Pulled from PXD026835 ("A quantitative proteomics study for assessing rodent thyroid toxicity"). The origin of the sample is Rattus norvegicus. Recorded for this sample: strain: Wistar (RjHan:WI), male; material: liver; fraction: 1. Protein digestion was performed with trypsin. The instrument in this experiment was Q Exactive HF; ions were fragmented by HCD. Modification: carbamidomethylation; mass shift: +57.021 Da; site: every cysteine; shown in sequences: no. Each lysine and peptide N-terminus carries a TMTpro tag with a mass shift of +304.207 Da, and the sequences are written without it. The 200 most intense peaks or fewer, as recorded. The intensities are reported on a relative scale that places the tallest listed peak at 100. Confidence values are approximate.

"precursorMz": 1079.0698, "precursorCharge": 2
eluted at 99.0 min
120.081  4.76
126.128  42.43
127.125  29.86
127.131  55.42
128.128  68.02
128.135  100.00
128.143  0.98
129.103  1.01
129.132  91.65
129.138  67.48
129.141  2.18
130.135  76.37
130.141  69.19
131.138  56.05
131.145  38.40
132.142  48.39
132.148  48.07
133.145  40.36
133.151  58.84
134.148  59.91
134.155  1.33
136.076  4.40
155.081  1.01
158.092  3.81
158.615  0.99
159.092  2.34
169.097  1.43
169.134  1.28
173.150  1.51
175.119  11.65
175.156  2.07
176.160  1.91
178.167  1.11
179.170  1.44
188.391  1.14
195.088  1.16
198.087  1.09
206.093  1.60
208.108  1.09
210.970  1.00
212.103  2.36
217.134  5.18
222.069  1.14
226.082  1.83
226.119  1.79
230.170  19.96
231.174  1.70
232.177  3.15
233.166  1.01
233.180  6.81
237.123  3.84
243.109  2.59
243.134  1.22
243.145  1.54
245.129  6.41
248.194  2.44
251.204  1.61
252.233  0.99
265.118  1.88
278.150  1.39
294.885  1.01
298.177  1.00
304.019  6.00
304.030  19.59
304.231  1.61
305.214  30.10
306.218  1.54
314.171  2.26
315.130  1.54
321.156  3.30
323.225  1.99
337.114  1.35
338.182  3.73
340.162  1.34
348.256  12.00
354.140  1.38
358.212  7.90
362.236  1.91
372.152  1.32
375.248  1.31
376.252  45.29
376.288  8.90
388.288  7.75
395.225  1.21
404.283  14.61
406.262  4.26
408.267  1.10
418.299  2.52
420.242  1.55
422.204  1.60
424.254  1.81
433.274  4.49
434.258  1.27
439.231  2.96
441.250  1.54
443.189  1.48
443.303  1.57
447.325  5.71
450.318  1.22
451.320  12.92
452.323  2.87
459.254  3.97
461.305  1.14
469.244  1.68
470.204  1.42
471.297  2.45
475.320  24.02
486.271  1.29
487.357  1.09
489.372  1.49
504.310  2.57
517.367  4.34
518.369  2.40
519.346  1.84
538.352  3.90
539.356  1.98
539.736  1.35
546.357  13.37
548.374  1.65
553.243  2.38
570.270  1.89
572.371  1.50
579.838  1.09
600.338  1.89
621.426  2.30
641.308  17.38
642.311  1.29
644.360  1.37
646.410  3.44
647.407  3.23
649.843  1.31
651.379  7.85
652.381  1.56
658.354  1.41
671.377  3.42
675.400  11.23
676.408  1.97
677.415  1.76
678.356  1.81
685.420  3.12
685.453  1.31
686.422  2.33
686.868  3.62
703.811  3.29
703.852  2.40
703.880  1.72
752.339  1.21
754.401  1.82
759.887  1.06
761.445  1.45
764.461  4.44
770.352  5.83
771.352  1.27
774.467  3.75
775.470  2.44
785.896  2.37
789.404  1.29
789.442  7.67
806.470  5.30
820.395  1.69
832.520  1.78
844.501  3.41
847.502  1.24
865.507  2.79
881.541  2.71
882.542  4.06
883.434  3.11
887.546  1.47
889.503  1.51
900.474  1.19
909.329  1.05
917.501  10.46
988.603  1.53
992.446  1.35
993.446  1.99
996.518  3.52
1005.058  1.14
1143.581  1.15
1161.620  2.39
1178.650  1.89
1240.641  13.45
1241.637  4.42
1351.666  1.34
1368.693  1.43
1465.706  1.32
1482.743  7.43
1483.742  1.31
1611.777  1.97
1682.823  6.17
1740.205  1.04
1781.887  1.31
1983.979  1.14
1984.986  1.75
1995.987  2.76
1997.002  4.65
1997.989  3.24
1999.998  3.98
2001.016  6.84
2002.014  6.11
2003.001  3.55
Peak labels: 175.119 [y1], 338.182 [y2], 439.231 [y3], 570.270 [y4], 641.308 [y5], 770.352 [y6], 883.434 [y7], 996.518 [y8], 1143.581 [y9], 1240.641 [y10], 1368.693 [y11], 1482.743 [y12], 1611.777 [y13], 1682.823 [y14], 1781.887 [y15], 376.252 [b1], 475.320 [b2], 546.357 [b3], 675.400 [b4], 789.442 [b5], 917.501 [b6], 1161.620 [b8], 158.092 [y1-NH3], 321.156 [y2-NH3], 422.204 [y3-NH3], 553.243 [y4-NH3], 752.339 [y6-H2O], 1351.666 [y11-NH3], 1465.706 [y12-NH3], 900.474 [b6-NH3], 348.256 [a1], 447.325 [a2], 647.407 [a4], 761.445 [a5], 889.503 [a6], 217.134 [internal PF-CO], 226.119 [internal QP], 237.123 [internal TY-CO], 243.109 [internal NQ], 243.134 [internal IE], 245.129 [internal PF], 265.118 [internal TY], 314.171 [internal IEA], 315.130 [internal AEN], 340.162 [internal NQP], 354.140 [internal ENQ-H2O], 358.212 [internal PFL], 372.152 [internal ENQ], 443.189 [internal AENQ], 471.297 [internal PFLI], 486.271 [internal QPFL], 600.338 [internal PFLIE], 671.377 [internal PFLIEA], 120.081 [imm. F], 136.076 [imm. Y], 305.214 [intact tag], 126.128 [tag reporter], 127.125 [tag reporter], 127.131 [tag reporter], 128.128 [tag reporter], 128.135 [tag reporter], 129.132 [tag reporter], 129.138 [tag reporter], 129.141 [tag reporter], 130.135 [tag reporter], 130.141 [tag reporter], 131.138 [tag reporter], 131.145 [tag reporter], 132.142 [tag reporter], 132.148 [tag reporter], 133.145 [tag reporter], 133.151 [tag reporter], 134.148 [tag reporter], 134.155 [tag reporter], 306.218 [intact tag 13C], 642.311 [y5 13C], 676.408 [b4 13C], 677.415 [b4 13C2], 771.352 [y6 13C], 1241.637 [y10 13C], 1483.742 [y12 13C]
Peptide matches:
1. AVAENQPFLIEAMTYR (99%)
PTMs: only the fixed ones | Formula: C91[13C]7H154N22[15N]2O28S | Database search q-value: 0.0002 | Protein match: 2-oxoisovalerate dehydrogenase subunit alpha, mitochondrial (Bckdha, P11960) | Species: Rattus norvegicus | Measured neutral mass: 2156.125 Da
Probably mixed in: VLEQLTGQTPVFSK (2+), giving 451.320 [y1], 517.367 [b2], 538.352 [y2], 646.410 [b3], 685.420 [y3], 774.467 [b4], 881.541 [y5], 887.546 [b5], 988.603 [b6]